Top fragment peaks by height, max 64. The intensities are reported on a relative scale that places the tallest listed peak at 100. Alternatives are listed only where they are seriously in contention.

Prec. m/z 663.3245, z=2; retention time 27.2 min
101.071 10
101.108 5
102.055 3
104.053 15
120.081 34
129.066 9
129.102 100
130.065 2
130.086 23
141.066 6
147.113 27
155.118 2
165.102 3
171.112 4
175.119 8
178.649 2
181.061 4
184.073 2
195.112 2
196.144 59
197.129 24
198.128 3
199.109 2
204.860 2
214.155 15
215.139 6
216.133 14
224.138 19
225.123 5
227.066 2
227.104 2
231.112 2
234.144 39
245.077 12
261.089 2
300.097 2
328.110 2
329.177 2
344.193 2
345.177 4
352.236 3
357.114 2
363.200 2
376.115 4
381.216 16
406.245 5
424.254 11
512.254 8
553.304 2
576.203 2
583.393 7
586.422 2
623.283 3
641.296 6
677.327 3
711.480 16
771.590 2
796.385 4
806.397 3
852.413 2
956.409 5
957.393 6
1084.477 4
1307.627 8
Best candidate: QLKAEDEMFSK
Probability correct: 0.99
Precursor error: +0.9 ppm
Explained intensity: 64%
Taxon: Priestia megaterium
Neutral mass: 1324.634 Da
Order not fixed by the main ion series: Q1-K3, A4-D6
Identified fragments: 101.071: a(1); 101.108: imm(K); 102.055: imm(E); 104.053: imm(M); 120.081: imm(F); 129.102: y(1)-H2O; 130.086: y(1)-NH3; 147.113: y(1); 214.155: a(2); 216.133: y(2)-H2O; 224.138: b(2)-H2O; 225.123: b(2)-NH3; 227.066: int. ED-H2O; 234.144: y(2); 245.077: int. ED; 261.089: int. EM; 352.236: b(3)-H2O; 363.200: y(3)-H2O; 376.115: int. DEM; 381.216: y(3); 424.254: b(4)-NH3; 512.254: y(4); 553.304: b(5)-NH3; 623.283: y(5)-H2O; 641.296: y(5); 796.385: b(7)-H2O; 956.409: y(8)

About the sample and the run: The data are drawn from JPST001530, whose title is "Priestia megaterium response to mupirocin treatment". The specimen is from Priestia megaterium NBRC 15308 = ATCC 14581. Enzyme used for proteolysis: trypsin. Instrument of acquisition: Q Exactive.